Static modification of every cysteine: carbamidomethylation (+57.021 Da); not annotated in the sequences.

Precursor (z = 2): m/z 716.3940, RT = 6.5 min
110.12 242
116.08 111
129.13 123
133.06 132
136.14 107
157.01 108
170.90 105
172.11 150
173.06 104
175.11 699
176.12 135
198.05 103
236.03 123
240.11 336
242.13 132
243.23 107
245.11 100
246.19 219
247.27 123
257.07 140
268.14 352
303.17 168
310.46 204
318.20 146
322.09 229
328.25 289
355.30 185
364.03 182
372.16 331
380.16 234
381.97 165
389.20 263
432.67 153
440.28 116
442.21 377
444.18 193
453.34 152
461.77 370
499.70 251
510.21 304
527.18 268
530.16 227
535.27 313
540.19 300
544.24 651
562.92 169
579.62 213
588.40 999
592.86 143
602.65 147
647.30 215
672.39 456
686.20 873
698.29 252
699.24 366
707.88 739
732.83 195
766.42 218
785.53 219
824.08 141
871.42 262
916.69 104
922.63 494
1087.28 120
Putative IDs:
1. [Gln->pyro-Glu]-QRLEHLQQAVAR (very high)
Error: -0.6 ppm
Bond coverage: 7 of 11
Fragment ions: 110.12: H immonium, 157.01: y1-H2O, 175.11: y1, 240.11: a2, 246.19: y2, 268.14: b2, 461.77: y8++, 510.21: b4, 544.24: y5, 647.30: b5, 672.39: y6, 785.53: y7, 871.42: b7-NH3, 922.63: y8

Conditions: Digest: trypsin. What were the spectra measured on? Orbitrap Fusion Lumos. Fragment tolerance: 0.5 m/z.